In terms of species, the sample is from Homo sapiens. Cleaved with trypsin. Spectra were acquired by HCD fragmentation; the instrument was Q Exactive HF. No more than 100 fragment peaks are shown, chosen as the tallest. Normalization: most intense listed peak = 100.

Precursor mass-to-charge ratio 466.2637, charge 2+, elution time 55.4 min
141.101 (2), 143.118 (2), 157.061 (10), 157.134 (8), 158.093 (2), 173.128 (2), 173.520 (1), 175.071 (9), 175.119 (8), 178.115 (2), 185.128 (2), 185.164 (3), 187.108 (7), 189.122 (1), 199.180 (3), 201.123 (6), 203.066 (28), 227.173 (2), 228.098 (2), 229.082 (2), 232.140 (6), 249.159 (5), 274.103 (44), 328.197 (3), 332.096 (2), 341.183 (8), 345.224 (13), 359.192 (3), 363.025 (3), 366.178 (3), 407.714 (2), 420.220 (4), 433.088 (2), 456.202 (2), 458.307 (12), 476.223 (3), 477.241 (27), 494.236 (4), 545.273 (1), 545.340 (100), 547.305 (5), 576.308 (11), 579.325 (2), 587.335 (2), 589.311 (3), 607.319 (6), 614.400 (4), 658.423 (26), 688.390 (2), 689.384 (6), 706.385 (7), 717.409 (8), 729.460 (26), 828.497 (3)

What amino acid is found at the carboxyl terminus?
The residue is arginine (R).

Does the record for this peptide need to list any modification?
No.

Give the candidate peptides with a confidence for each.
SDAISIIGR
P(correct): 0.99

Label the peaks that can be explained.
y1 at 175.119 | y2 at 232.140 | y3 at 345.224 | y4 at 458.307 | y5 at 545.340 | y6 at 658.423 | y7 at 729.460 | b2 at 203.066 | b3 at 274.103 | y1-NH3 at 158.093 | y3-NH3 at 328.197 | a2 at 175.071 | int AI-CO at 157.134 | int IS-CO at 173.128 | int AI at 185.128 | int II-CO at 199.180 | int IS at 201.123 | int II at 227.173

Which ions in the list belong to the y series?
y1, y2, y3, y4, y5, y6 and y7.

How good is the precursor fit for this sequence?
The computed m/z is 466.2640; the error is therefore -0.6 ppm.